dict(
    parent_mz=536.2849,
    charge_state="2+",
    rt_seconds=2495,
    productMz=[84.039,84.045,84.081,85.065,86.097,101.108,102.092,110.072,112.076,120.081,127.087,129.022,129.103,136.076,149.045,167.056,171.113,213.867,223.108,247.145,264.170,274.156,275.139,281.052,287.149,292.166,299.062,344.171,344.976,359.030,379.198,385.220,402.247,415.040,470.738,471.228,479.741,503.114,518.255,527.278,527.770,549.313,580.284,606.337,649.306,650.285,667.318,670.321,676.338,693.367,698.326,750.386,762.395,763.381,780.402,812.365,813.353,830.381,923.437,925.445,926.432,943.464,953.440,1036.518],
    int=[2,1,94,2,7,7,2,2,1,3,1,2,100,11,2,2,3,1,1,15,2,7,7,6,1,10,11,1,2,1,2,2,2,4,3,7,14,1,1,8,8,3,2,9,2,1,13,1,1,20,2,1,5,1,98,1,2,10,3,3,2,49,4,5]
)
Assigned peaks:
  402.247 y3
  549.313 y4
  606.337 y5
  693.367 y6
  780.402 y7
  943.464 y8
  292.166 b2
  379.198 b3
  670.321 b6
  470.738 b8²⁺
  385.220 y3-NH3
  676.338 y6-NH3
  762.395 y7-H2O
  763.381 y7-NH3
  926.432 y8-NH3
  274.156 b2-H2O
  275.139 b2-NH3
  923.437 b8-NH3
  101.108 a1
  264.170 a2
  527.278 precursor-H2O²⁺
  527.770 precursor-NH3²⁺
  84.081 imm. K-NH3
  86.097 imm. L/I
  120.081 imm. F
  136.076 imm. Y
Likeliest peptide: KYSSGFRNI
Estimated confidence: secure
Mods: none
Matched intensity: 61%
Taxon: Homo sapiens

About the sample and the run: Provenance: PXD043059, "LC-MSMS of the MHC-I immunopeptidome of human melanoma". The biological material was derived from Homo sapiens. Sample details: extract: MHC class I immunoprecipitated peptides. Which protease was used? None; the peptides were measured undigested. Note that the instrument was orbitrap.